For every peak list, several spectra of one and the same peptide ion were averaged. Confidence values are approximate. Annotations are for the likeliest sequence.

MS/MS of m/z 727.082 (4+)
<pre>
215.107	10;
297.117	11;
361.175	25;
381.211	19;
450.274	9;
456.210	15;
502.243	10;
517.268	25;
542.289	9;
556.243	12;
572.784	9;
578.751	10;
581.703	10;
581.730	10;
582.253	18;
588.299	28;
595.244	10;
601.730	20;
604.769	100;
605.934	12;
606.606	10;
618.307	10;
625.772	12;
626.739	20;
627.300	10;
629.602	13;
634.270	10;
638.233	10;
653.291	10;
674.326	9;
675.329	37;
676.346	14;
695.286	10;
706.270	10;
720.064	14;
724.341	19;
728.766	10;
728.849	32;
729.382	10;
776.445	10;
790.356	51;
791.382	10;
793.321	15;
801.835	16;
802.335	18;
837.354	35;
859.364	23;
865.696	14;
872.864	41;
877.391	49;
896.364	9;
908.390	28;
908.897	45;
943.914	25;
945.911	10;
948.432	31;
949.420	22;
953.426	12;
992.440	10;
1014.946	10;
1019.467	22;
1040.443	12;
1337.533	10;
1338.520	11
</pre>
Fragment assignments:
215.107: y2-NH3
361.175: y3
517.268: y5
582.253: b17(3+)
588.299: y6
605.934: b18(3+)
629.602: b19(3+)
653.291: b20(3+)
675.329: y7
790.356: y8
793.321: b15-NH3(2+)
801.835: b15(2+)
802.335: b15(2+) 13C
837.354: b16(2+)
859.364: y9-H2O
872.864: b17(2+)
877.391: y9
908.390: b18(2+)
908.897: b18(2+) 13C
943.914: b19(2+)
948.432: y10
949.420: y10 13C
1014.946: b21(2+)
1019.467: y11
1337.533: b12
1338.520: b12 13C
What it could be:
#1 AEDGGDRDHQQQPPAAAAAAASDSAGVEGR, 90%
Calculated monoisotopic mass: 2904.2983 Da | Share of listed intensity explained: 53% | Bonds covered: 13 of 29

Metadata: In terms of species, the sample is from Zea mays. Fragmentation was carried out by CID.